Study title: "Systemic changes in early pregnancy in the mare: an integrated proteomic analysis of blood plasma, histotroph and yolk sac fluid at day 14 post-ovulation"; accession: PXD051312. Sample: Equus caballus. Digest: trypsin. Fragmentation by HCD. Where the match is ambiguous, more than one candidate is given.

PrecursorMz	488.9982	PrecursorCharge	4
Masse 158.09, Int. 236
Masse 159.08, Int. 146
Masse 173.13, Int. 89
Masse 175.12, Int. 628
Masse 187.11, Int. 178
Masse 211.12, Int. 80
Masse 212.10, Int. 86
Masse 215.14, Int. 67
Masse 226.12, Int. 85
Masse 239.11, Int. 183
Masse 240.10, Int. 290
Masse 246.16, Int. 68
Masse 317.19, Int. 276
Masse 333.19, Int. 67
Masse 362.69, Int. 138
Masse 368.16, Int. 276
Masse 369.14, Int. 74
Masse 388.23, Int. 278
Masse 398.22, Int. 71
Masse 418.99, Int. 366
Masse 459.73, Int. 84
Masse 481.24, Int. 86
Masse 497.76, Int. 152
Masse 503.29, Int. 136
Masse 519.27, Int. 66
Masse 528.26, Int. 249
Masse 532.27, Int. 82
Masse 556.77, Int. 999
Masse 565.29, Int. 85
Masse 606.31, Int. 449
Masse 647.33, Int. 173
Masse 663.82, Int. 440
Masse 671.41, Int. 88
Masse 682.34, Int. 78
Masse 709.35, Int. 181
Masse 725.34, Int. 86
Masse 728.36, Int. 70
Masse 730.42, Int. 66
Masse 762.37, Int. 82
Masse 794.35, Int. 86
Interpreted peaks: 158.09 [y1-NH3] | 175.12 [y1] | 239.11 [b2-H2O] | 240.10 [b2-NH3] | 246.16 [y2] | 317.19 [y3] | 362.69 [b6-H2O(2+)] | 368.16 [b3-H2O] | 369.14 [b3-NH3] | 388.23 [y4] | 459.73 [y8(2+)] | 481.24 [b4-H2O] | 519.27 [y5] | 528.26 [y9(2+)] | 556.77 [y10(2+)] | 606.31 [y11(2+)] | 647.33 [y6] | 663.82 [y12(2+)] | 709.35 [b12-NH3(2+)] | 725.34 [b6-NH3]
Leading candidate: QQELKDVGHRDQMAAAR
Certainty: 99%
Modifications: none; Chemical formula: C79H133N29O27S; Calculated monoisotopic mass: 1951.9646 Da; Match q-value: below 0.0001; From protein: Catenin alpha-1 (CTNNA1, A0A9L0RRN9); Protein's organism: Equus caballus; Measured neutral mass: 1951.964 Da